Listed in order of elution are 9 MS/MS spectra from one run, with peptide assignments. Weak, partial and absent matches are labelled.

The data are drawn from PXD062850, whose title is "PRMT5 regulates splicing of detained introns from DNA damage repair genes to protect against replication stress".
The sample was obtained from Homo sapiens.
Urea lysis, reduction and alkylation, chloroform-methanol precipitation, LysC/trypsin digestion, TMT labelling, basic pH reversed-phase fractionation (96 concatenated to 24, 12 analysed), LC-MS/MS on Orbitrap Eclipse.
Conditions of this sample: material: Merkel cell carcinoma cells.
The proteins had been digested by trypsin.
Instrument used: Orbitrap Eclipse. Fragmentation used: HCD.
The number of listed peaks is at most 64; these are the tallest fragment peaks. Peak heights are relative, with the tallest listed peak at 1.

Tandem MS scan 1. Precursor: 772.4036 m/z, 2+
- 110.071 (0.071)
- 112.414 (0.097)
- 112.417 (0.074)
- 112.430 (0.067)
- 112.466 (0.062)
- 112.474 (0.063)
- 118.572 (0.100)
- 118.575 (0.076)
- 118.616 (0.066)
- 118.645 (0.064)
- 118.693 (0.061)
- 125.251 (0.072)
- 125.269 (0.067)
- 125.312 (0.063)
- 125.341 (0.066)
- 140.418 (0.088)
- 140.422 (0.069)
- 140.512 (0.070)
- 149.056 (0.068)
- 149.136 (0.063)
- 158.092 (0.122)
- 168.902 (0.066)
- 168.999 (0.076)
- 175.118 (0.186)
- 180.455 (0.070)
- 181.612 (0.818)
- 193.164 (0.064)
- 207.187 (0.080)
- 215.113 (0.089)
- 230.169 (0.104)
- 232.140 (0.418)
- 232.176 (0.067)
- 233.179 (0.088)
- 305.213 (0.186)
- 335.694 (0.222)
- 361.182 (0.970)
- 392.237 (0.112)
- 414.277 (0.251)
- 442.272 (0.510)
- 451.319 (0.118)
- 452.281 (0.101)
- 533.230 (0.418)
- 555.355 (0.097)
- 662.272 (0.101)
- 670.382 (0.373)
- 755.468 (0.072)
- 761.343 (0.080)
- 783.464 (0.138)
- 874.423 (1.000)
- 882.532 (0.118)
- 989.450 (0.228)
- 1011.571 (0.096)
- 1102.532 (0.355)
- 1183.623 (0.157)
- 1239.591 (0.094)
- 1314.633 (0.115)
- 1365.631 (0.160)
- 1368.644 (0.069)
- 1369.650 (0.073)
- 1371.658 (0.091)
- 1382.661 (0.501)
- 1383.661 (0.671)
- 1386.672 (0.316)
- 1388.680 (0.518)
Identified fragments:
175.118 y1 +R
232.140 y2 +G
361.182 y3 +E
533.230 y5 +GD
662.272 y6 +E
761.343 y7 +V
874.423 y8 +L
989.450 y9 +D
1102.532 y10 +I
442.272 b1 +(tmtpro)-H
555.355 b2 +I
670.382 b3 +D
783.464 b4 +L
882.532 b5 +V
1011.571 b6 +E
1183.623 b8 +GD
158.092 y1-NH3
215.113 y2-NH3
414.277 a1
755.468 a4
110.071 immonium H
305.213 whole tag
Best candidate: (tmtpro)-HIDLVEGDEGR
Confidence in the match: 99%
Mods: a TMTpro tag on the N-terminus
Calculated mass: 1542.7963 Da
Precursor mass error: -2.3 ppm
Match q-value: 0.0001
Protein: Hexokinase-1 (HK1, P19367)
Location: 244-254
Precursor neutral mass: 1542.793 Da
Stretches of unproven order: G7-D8

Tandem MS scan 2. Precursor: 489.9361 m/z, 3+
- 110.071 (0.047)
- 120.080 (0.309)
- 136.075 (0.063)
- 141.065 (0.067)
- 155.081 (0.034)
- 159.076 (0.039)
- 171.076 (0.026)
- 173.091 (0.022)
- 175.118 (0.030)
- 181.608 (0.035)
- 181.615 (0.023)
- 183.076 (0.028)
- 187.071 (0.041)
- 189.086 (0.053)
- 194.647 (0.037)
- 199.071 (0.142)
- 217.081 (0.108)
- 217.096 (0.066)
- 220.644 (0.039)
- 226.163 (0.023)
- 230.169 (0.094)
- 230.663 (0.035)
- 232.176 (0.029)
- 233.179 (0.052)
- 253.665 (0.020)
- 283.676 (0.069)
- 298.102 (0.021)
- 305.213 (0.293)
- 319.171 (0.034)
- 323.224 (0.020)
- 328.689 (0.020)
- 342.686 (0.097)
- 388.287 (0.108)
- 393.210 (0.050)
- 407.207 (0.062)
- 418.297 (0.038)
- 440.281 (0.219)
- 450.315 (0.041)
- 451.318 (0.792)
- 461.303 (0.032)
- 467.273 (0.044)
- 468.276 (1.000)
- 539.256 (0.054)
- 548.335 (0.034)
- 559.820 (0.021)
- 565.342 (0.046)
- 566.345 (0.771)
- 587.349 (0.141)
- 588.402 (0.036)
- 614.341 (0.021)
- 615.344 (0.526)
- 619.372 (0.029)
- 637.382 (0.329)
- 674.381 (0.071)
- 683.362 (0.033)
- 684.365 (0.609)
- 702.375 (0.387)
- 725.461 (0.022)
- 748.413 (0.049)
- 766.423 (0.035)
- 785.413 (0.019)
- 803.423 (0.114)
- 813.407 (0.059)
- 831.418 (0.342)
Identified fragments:
451.318 y1 +K(tmtpro)
226.163 y1²⁺
566.345 y2 +D
283.676 y2²⁺
637.382 y3 +A
766.423 y4 +E
468.276 b1 +(tmtpro)-Y
615.344 b2 +F
702.375 b3 +S
831.418 b4 +E
548.335 y2-H2O
619.372 y3-H2O
748.413 y4-H2O
684.365 b3-H2O
813.407 b4-H2O
440.281 a1
587.349 a2
674.381 a3
803.423 a4
159.076 AD-CO internal
187.071 AD internal
189.086 SE-CO internal
199.071 SE-H2O internal
217.081 SE internal
120.080 immonium F
136.075 immonium Y
305.213 whole tag
Best candidate: (tmtpro)-YFSEADK(tmtpro)
Confidence in the match: 99%
Mods: a TMTpro tag on the N-terminus and a TMTpro tag on K7
Calculated mass: 1466.7902 Da
Precursor mass error: -2.6 ppm
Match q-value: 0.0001
Protein: Inosine-5'-monophosphate dehydrogenase 2 (IMPDH2, P12268)
Location: 430-436
Precursor neutral mass: 1466.786 Da
Stretches of unproven order: none

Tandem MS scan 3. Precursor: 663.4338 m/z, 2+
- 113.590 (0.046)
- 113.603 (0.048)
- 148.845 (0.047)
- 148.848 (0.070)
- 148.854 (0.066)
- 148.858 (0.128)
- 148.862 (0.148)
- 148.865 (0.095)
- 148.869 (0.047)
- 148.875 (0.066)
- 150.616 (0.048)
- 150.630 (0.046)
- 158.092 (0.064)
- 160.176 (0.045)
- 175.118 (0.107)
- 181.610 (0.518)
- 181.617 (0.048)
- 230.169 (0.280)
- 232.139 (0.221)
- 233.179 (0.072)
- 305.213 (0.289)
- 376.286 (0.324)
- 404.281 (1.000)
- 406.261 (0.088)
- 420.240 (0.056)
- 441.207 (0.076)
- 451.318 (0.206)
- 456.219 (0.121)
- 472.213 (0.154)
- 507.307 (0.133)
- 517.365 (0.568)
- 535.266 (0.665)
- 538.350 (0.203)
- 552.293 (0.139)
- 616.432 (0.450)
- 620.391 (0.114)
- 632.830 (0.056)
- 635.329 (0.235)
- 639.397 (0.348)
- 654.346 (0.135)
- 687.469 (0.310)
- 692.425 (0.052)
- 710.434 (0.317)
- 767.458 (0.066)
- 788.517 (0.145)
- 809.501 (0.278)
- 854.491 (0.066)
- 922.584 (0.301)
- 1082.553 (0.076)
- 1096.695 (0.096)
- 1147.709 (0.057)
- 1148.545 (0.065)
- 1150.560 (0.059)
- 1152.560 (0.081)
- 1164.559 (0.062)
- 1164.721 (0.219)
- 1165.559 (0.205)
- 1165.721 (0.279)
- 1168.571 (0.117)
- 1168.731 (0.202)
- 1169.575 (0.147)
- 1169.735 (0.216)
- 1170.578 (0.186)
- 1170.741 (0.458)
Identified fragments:
451.318 y1 +K(tmtpro)
538.350 y2 +S
639.397 y3 +T
710.434 y4 +A
809.501 y5 +V
922.584 y6 +I
404.281 b1 +(tmtpro)-V
517.365 b2 +I
616.432 b3 +V
687.469 b4 +A
788.517 b5 +T
692.425 y4-H2O
376.286 a1
305.213 whole tag
Best candidate: (tmtpro)-VIVATSK(tmtpro)
Confidence in the match: 99%
Mods: a TMTpro tag on the N-terminus and a TMTpro tag on K7
Calculated mass: 1324.8575 Da
Precursor mass error: -3.4 ppm
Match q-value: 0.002
Protein: Transforming growth factor-beta receptor-associated protein 1 (TGFBRAP1, Q8WUH2)
Location: 297-303
Precursor neutral mass: 1324.853 Da
Stretches of unproven order: none

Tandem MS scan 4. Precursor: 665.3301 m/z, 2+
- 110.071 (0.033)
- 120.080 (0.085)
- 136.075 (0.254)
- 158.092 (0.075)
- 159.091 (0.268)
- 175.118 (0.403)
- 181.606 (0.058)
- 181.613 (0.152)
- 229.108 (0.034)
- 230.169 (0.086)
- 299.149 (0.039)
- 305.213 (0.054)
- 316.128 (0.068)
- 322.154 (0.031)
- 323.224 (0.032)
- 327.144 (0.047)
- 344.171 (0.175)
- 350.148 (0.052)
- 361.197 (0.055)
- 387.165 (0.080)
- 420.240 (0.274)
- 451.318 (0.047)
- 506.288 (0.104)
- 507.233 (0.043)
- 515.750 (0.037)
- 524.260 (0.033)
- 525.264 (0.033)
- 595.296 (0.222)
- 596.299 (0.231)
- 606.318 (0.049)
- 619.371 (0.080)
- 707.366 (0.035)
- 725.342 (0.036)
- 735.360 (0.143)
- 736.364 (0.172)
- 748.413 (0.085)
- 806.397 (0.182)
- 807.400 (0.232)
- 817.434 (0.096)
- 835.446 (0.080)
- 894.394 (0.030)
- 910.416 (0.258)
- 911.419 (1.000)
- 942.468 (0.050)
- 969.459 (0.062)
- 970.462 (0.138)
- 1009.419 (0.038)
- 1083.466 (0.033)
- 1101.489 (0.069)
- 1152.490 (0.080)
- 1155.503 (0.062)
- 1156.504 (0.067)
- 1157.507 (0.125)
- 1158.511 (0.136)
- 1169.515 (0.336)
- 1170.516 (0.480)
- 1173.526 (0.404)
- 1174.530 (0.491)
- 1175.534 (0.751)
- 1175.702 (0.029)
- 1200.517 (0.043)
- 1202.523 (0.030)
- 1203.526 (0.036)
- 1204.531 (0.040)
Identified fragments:
175.118 y1 +R
361.197 y2 +W
524.260 y3 +Y
595.296 y4 +A
910.416 y6 +WE
420.240 b1 +(tmtpro)-D
606.318 b2 +W
735.360 b3 +E
806.397 b4 +A
969.459 b5 +Y
158.092 y1-NH3
344.171 y2-NH3
507.233 y3-NH3
707.366 a3
387.165 WEA internal
136.075 immonium Y
159.091 immonium W
305.213 whole tag
Best candidate: (tmtpro)-DWEAYWR
Confidence in the match: 99%
Mods: a TMTpro tag on the N-terminus
Calculated mass: 1328.6474 Da
Precursor mass error: -1.3 ppm
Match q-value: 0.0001
Protein: DnaJ homolog subfamily C member 9 (DNAJC9, Q8WXX5)
Location: 96-102
Precursor neutral mass: 1328.646 Da
Stretches of unproven order: none

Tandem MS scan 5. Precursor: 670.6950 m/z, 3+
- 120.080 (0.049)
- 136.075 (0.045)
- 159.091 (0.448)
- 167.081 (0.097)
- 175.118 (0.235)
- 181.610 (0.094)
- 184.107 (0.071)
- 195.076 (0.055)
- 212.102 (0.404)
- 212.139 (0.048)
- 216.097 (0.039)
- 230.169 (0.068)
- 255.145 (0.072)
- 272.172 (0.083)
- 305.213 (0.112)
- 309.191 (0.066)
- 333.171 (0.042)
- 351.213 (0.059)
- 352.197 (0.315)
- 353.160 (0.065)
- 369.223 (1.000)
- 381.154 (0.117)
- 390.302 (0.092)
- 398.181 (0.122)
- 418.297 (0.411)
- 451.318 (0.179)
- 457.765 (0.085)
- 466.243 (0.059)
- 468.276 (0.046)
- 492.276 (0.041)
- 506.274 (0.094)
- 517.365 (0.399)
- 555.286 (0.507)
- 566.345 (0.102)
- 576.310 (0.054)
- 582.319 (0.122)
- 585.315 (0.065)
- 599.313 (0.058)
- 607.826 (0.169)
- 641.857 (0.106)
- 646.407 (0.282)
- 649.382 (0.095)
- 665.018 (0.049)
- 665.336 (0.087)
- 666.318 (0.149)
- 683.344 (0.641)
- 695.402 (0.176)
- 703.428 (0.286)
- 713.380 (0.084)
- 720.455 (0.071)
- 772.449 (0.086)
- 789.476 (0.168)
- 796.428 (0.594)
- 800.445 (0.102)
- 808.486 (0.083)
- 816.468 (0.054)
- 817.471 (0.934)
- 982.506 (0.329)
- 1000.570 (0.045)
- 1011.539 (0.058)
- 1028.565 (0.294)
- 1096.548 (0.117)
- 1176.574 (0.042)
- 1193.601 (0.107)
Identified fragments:
175.118 y1 +R
272.172 y2 +P
369.223 y3 +P
555.286 y5 +GE
683.344 y6 +Q
796.428 y7 +L
982.506 y8 +W
1096.548 y9 +N
1193.601 y10 +P
418.297 b1 +(tmtpro)-L
517.365 b2 +V
646.407 b3 +E
703.428 b4 +G
817.471 b5 +N
1028.565 b7 +PN
255.145 y2-NH3
351.213 y3-H2O
352.197 y3-NH3
665.336 y6-H2O
666.318 y6-NH3
333.171 y6-H2O²⁺
1176.574 y10-NH3
800.445 b5-NH3
1011.539 b7-NH3
390.302 a1
789.476 a5
1000.570 a7
665.018 prec-NH3³⁺
184.107 NP-CO internal
212.102 NP internal
398.181 PNW internal
159.091 immonium W
305.213 whole tag
Best candidate: (tmtpro)-LVEGNPNWLQGEPPR
Confidence in the match: 99%
Mods: a TMTpro tag on the N-terminus
Calculated mass: 2009.0655 Da
Precursor mass error: -1.2 ppm
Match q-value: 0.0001
Protein: Nuclear receptor-interacting protein 2 (NRIP2, Q9BQI9)
Location: 124-138
Precursor neutral mass: 2009.063 Da
Stretches of unproven order: G11-E12

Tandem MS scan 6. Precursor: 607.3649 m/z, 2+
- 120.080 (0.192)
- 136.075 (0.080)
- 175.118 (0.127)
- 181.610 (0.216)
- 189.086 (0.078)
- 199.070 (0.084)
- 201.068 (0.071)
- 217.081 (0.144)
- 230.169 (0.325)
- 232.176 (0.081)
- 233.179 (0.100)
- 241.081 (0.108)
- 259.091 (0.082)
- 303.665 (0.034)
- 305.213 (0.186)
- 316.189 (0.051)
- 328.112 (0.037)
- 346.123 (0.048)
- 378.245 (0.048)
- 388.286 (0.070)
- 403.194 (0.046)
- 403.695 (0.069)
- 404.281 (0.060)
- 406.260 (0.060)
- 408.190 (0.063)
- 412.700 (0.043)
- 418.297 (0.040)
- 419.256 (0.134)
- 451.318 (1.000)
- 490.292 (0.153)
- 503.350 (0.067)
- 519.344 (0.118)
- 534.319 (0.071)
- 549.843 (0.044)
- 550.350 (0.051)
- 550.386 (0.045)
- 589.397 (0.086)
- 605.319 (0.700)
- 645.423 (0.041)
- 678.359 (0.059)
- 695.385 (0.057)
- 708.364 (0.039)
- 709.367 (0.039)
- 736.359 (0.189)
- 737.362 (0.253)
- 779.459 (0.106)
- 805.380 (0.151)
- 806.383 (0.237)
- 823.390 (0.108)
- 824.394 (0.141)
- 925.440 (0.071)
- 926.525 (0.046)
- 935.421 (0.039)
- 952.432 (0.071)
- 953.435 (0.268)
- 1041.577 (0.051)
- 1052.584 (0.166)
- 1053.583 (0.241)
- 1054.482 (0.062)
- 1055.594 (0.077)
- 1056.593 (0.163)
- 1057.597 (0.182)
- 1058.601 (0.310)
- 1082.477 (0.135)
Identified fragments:
175.118 y1 +R
695.385 y5
406.260 b1 +(tmtpro)-T
519.344 b2 +L
779.459 b4 +PY
926.525 b5 +F
678.359 y5-NH3
120.080 immonium F
136.075 immonium Y
305.213 whole tag
Best candidate: (tmtpro)-TLPYFIR
Confidence in the match: 90%
Mods: a TMTpro tag on the N-terminus
Calculated mass: 1212.7191 Da
Precursor mass error: -3.2 ppm
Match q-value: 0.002
Protein: Exportin-6 (XPO6, Q96QU8)
Location: 101-107
Precursor neutral mass: 1212.715 Da
Stretches of unproven order: P3-Y4

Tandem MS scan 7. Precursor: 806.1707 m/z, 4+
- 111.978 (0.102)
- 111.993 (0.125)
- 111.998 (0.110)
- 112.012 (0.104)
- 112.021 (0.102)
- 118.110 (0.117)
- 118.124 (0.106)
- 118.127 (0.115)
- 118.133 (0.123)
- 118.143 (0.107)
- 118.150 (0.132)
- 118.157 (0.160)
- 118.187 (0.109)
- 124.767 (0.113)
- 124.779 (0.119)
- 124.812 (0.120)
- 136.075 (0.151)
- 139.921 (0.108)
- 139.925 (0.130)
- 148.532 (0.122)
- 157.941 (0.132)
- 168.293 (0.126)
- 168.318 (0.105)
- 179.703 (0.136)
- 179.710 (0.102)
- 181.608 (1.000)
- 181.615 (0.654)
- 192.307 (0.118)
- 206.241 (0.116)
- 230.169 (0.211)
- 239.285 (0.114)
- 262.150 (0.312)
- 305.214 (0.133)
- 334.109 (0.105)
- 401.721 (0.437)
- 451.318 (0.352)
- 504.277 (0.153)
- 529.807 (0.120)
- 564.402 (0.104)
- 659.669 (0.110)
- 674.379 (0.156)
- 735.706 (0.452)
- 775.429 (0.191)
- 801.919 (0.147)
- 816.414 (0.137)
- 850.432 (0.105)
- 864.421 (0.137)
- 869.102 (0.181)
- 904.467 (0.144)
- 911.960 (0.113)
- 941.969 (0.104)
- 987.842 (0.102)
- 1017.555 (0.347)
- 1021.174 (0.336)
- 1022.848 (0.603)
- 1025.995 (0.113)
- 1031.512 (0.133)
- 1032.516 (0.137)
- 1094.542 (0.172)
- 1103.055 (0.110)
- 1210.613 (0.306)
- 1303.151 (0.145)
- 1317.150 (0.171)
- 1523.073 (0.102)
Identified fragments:
262.150 y2 +SR
504.277 y4 +LE
674.379 y6 +GI
775.429 y7 +T
904.467 y8 +E
1017.555 y9 +L
911.960 y15²⁺
1210.613 y20²⁺
401.721 b4²⁺
659.669 b13³⁺
1103.055 b15²⁺ +ID
735.706 b15³⁺
816.414 b17³⁺ +LE
1303.151 b19²⁺ +TG
869.102 b19³⁺
1094.542 b15-NH3²⁺
801.919 prec-NH3⁴⁺
136.075 immonium Y
305.214 whole tag
Best candidate: (tmtpro)-ERPDLQLQDRYEEIDLETGILESR
Confidence in the match: 90%
Mods: a TMTpro tag on the N-terminus
Calculated mass: 3220.6536 Da
Precursor mass error: +0.0 ppm
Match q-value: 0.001
Protein: General transcription factor 3C polypeptide 1 (GTF3C1, Q12789)
Location: 65-88
Precursor neutral mass: 3220.654 Da
Stretches of unproven order: E1-D4, L5-D9, R10-E13, I14-D15, L21-E22, S23-R24

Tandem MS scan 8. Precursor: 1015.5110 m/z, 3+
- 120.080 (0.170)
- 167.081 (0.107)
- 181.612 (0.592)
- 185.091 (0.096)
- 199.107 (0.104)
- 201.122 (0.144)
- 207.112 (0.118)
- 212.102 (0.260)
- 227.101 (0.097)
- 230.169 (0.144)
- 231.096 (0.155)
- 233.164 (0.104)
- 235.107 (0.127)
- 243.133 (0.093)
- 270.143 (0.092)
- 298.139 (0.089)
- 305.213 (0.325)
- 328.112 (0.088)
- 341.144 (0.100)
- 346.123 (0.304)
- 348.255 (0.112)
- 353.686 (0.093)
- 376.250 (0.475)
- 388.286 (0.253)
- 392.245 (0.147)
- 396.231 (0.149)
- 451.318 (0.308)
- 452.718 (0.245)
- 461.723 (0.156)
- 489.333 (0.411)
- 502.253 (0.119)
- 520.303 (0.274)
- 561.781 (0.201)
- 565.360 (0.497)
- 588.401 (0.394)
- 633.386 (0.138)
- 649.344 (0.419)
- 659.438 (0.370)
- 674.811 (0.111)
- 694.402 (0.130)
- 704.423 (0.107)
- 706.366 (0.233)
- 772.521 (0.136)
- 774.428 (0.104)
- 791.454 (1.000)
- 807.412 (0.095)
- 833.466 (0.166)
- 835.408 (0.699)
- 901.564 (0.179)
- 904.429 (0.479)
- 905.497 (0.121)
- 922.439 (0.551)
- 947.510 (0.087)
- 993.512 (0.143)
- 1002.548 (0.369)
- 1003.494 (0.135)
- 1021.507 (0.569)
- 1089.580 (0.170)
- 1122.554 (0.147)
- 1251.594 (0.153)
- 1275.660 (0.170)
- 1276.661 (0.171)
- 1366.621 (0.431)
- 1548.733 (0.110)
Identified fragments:
451.318 y1 +K(tmtpro)
565.360 y2 +N
694.402 y3 +E
791.454 y4 +P
396.231 y4²⁺
905.497 y5 +N
1002.548 y6 +P
1089.580 y7 +S
392.245 b1 +(tmtpro)-S
520.303 b2 +Q
649.344 b3 +E
706.366 b4 +G
835.408 b5 +E
922.439 b6 +S
1021.507 b7 +V
1122.554 b8 +T
1251.594 b9 +E
1366.621 b10 +D
774.428 y4-NH3
904.429 b6-H2O
1003.494 b7-H2O
1548.733 b12-H2O
807.412 a5
993.512 a7
167.081 SP-H2O internal
185.091 SP internal
199.107 PE-CO internal
201.122 VT internal
207.112 SF-CO internal
212.102 PN internal
227.101 PE internal
231.096 TE internal
235.107 SF internal
243.133 LE internal
328.112 TED-H2O internal
341.144 NPE internal
346.123 TED internal
120.080 immonium F
305.213 whole tag
Best candidate: (tmtpro)-SQEGESVTEDISFLESPNPENK(tmtpro)
Confidence in the match: 99%
Mods: a TMTpro tag on the N-terminus and a TMTpro tag on K22
Calculated mass: 3043.5119 Da
Precursor mass error: -0.2 ppm
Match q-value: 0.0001
Protein: Protein sel-1 homolog 1 (SEL1L, Q9UBV2)
Location: 81-102
Precursor neutral mass: 3043.511 Da
Stretches of unproven order: I11-E15
Further peaks fit a co-eluting peptide: (tmtpro)-QSLAENSGTTVVYNPYAALSIEQQR (3+), giving b3 633.386, b4 704.423, b5 833.466, b6 947.510, y11 1275.660

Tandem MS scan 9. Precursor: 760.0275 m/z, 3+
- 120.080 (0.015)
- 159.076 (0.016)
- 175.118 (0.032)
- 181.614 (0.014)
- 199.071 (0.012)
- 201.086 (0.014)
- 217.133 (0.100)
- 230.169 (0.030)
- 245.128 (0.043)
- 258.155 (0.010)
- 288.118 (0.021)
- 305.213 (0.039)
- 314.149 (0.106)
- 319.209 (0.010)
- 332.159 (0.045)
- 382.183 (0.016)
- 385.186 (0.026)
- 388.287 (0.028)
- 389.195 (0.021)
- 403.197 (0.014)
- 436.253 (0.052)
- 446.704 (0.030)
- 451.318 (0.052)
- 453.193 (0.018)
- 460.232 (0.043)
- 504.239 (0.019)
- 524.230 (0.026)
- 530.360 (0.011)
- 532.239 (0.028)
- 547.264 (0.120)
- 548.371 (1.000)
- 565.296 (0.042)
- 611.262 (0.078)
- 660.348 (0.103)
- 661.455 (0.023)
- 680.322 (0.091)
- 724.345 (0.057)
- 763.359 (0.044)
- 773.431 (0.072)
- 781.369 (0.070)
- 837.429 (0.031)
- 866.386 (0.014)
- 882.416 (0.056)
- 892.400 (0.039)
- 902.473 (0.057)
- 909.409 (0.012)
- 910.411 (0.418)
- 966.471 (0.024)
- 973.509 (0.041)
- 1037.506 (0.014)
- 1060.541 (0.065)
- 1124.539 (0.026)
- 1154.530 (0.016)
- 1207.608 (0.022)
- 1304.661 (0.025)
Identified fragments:
175.118 y1 +R
453.193 y3 +MM(ox)
524.230 y4 +A
611.262 y5 +S
724.345 y6 +L
837.429 y7 +L
966.471 y8 +E
1037.506 y9 +A
1124.539 y10 +S
436.253 b1 +(tmtpro)-M
565.296 b2 +E
680.322 b3 +D
781.369 b4 +T
910.411 b5 +E
1154.530 b7 +PF
258.155 y2-CH4SO
389.195 y3-CH4SO
460.232 y4-CH4SO
547.264 y5-CH4SO
660.348 y6-CH4SO
773.431 y7-CH4SO
902.473 y8-CH4SO
973.509 y9-CH4SO
1060.541 y10-CH4SO
1207.608 y11-CH4SO
1304.661 y12-CH4SO
763.359 b4-H2O
892.400 b5-H2O
882.416 a5
288.118 SAE internal
314.149 PFS-H2O internal
332.159 PFS internal
403.197 PFSA internal
532.239 PFSAE internal
120.080 immonium F
305.213 whole tag
Best candidate: (tmtpro)-MEDTEPFSAELLSAMM(ox)R
Confidence in the match: 55%
Lower-ranked matches: (tmtpro)-MEDTEPFSAELLSAM(ox)MR (prob. 45%)
Protein: Guanine nucleotide-binding protein G(o) subunit alpha (GNAO1, P09471)
Location: 114-130
Precursor neutral mass: 2277.061 Da